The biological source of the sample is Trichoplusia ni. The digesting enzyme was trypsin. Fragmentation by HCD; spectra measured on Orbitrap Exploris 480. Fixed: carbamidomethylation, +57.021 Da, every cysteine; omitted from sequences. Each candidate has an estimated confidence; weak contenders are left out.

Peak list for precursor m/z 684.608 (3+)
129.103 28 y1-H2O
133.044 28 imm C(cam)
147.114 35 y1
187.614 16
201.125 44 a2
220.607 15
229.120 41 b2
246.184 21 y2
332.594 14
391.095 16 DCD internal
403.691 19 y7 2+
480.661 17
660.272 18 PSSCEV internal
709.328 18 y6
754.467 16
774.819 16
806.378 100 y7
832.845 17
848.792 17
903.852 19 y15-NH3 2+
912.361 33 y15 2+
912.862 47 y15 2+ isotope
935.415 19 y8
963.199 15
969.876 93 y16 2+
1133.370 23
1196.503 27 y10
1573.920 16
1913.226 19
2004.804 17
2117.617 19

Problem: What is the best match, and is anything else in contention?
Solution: IDCDQSHCTEPSSCEVK (confidence 0.99)

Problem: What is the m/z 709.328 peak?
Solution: The peak at m/z 709.328 is the ion y6, which here means the last 6 residues (SSCEVK), charge 1+.

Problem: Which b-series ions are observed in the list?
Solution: b2.

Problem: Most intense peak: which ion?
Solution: m/z 806.378 corresponds to y7, i.e. the last 7 residues (PSSCEVK), charge 1+.